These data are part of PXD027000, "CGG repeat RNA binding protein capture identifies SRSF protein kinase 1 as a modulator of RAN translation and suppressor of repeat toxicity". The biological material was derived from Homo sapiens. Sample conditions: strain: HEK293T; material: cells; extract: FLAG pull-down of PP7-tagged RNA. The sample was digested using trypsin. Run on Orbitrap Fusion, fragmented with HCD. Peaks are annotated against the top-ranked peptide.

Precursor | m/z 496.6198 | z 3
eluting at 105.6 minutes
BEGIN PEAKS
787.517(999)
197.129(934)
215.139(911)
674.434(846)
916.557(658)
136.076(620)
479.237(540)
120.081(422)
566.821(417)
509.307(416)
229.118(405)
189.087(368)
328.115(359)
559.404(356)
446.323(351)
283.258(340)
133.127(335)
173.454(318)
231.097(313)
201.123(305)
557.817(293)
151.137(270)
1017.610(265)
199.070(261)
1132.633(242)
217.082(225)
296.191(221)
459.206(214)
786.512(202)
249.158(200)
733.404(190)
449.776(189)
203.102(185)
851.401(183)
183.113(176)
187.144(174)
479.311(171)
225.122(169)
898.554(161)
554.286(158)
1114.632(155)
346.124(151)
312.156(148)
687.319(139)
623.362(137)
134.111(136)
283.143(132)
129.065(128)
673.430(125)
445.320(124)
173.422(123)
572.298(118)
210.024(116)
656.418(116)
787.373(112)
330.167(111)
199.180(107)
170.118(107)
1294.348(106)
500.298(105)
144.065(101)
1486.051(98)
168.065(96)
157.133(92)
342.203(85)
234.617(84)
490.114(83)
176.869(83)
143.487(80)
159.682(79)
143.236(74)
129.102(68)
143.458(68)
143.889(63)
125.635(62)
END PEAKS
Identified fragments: 151.137 = y1 +K(+4), 283.258 = y2 +K(+4), 446.323 = y3 +Y, 559.404 = y4 +L, 674.434 = y5 +D, 787.517 = y6 +L, 916.557 = y7 +E, 1017.610 = y8 +T, 509.307 = y8^2, 1132.633 = y9 +D, 566.821 = y9^2, 623.362 = y10^2 +L, 572.298 = b5, 133.127 = y1-H2O, 134.111 = y1-NH3, 656.418 = y5-H2O, 898.554 = y7-H2O, 449.776 = y7-H2O^2, 500.298 = y8-H2O^2, 1114.632 = y9-H2O, 557.817 = y9-H2O^2, 225.122 = b2-H2O, 554.286 = b5-H2O, 215.139 = a2, 189.087 = int(DT-CO), 199.070 = int(DT-H2O), 201.123 = int(LD-CO), 203.102 = int(TE-CO), 217.082 = int(DT), 229.118 = int(LD), 231.097 = int(TE), 296.191 = int(YK(+4)), 312.156 = int(LDT-H2O), 328.115 = int(DTE-H2O), 330.167 = int(LDT), 342.203 = int(LLD), 346.124 = int(DTE), 459.206 = int(LDTE), 136.076 = imm Y
ID: ELLDTELDLYK(+4)K(+4)
Certainty: almost certain
Modified residues: a SILAC label on K11 and a SILAC label on K12; Monoisotopic mass: 1486.8370 Da; Matched intensity: 67%; Backbone bonds with an ion: 10 of 11; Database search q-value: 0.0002; Protein match: RNA-binding protein 26 (RBM26, Q5T8P6); Protein positions: 813-824; Neutral mass: 1486.838 Da